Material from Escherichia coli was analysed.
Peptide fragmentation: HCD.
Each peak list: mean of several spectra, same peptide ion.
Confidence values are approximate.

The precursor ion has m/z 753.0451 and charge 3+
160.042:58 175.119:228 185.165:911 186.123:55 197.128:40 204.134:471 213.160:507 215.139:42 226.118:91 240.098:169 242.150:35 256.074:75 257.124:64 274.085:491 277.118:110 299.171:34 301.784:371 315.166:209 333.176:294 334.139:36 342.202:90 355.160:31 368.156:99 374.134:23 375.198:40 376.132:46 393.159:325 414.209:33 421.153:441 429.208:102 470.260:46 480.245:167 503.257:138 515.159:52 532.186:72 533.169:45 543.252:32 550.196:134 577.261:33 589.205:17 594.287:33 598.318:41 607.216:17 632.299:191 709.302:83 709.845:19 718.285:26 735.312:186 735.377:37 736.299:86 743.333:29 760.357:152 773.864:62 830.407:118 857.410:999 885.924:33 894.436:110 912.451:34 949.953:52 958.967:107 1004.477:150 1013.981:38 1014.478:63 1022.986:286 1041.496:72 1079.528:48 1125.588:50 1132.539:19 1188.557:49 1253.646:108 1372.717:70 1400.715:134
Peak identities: y_1 = 175.119; y_3 = 375.198; y_4 = 503.257; y_5 = 632.299; y_6 = 760.357; y_7 = 857.410; y_7 2+ = 429.208; y_8 = 1004.477; y_9 = 1132.539; y_12 2+ = 773.864; y_13 2+ = 830.407; y_14 2+ = 894.436; y_16 2+ = 1022.986; y_17 2+ = 1079.528; b_2 = 213.160; b_3 = 342.202; b_4 = 470.260; b_5 = 598.318; b_9 = 1125.588; b_10 = 1253.646; b_11 = 1400.715; y_6-NH3 = 743.333; y_14-NH3 2+ = 885.924; y_15-NH3 2+ = 949.953; y_16-H2O 2+ = 1013.981; y_16-NH3 2+ = 1014.478; a_2 = 185.165; a_11 = 1372.717; int. PQ = 226.118; int. QI = 242.150; int. QQ = 257.124; int. PQE = 355.160; int. REQ = 414.209; int. EREQ = 543.252
Shortlist:
1) VLEQQIEREQFPQEQAER: 99%
Calculated mass: 2256.1135 Da
Backbone bonds with an ion: 14 of 17
Protein match: Serine/threonine kinase YeaG (yeaG, P0ACY3)
Protein positions: 449-466
Species: Escherichia coli